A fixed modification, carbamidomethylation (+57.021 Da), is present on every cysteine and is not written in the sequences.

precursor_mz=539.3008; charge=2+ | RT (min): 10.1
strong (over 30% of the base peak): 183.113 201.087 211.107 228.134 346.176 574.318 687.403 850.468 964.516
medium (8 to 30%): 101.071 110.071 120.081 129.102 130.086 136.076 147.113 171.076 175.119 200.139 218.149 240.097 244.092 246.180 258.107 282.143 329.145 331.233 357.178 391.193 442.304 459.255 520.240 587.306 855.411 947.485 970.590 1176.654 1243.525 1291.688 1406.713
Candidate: LNYLDQIAK - confident
Formula: C49H80N12O15 | Monoisotopic mass: 1076.5866 Da | Precursor mass error: +0.4 ppm | Share of listed intensity explained: 59% | Stretches of unproven order: D5-Q6
Peak labels: 147.113: y1; 218.149: y2; 331.233: y3; 574.318: y5; 687.403: y6; 850.468: y7; 964.516: y8; 228.134: b2; 391.193: b3; 129.102: y1-H2O; 130.086: y1-NH3; 947.485: y8-NH3; 211.107: b2-NH3; 200.139: a2; 244.092: int. DQ; 357.178: int. LDQ; 520.240: int. YLDQ; 101.071: Q immonium; 136.076: Y immonium

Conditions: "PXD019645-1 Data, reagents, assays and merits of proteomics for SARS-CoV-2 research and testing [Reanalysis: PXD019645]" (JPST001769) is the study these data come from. Digested with trypsin. Spectrometer: Orbitrap Fusion Lumos.